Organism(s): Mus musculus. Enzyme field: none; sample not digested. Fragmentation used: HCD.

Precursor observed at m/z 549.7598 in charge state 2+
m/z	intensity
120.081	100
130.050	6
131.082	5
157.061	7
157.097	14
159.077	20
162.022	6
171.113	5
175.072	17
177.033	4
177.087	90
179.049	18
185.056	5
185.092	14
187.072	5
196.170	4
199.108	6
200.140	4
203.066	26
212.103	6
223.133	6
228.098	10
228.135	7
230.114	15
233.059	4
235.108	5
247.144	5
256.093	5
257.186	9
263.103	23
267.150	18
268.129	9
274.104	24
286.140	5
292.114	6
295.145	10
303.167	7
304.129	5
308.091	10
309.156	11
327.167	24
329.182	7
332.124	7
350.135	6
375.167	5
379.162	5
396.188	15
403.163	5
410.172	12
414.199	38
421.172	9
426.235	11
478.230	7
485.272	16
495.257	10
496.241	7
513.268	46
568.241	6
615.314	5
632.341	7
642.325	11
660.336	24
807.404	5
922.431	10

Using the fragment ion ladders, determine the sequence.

Precursor neutral mass is 1097.505 Da (m/z 549.7598, charge state 2+).

b ladder (N-terminus first), start = proton (1.007):
b2 185.092: +184.085 = maybe P + S; order not shown
b3 286.140: +101.048 = T
b4 414.199: +128.059 = Q
b5 513.268: +99.069 = V
b6 660.336: +147.068 = F
b7 807.404: +147.068 = F
b8 922.431: +115.027 = D
From the last b ion to the whole peptide (MH+ - H2O): 158.07 = maybe A + S, or G + T; order not shown

So far the sequence reads [184.085]TQVFFD[158.07], with masses in place of the unread parts.

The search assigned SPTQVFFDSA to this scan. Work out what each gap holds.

The gap of 184.085 is SP, calculated 184.085.
The gap of 158.07 is SA, calculated 158.069.
Its calculated mass is 1097.503 Da, and the precursor gives 1097.505.

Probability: 99%
Peak annotations: Imm-F 120.081; a2 157.097; y2-H2O 159.077; int PT-CO 171.113; int DS-CO 175.072; y2 177.087; int DS-H2O 185.056; b2 185.092; int PT 199.108; int QV-CO 200.140; int DS 203.066; int TQ-H2O 212.103; int QV 228.135; int TQ 230.114; int FD-CO 235.108; int VF 247.144; int FD 263.103; int FF-CO 267.150; b3-H2O 268.129; y3-H2O 274.104; b3 286.140; y3 292.114; int FF 295.145; int PTQ-H2O 309.156; int PTQ 327.167; int TQV 329.182; int FDS-H2O 332.124; int FDS 350.135; b4-H2O 396.188; int FFD 410.172; b4 414.199; y4-H2O 421.172; int PTQV 426.235; a5 485.272; b5-H2O 495.257; b5-NH3 496.241; b5 513.268; y5-H2O 568.241; a6 632.341; b6-H2O 642.325; b6 660.336; b7 807.404; b8 922.431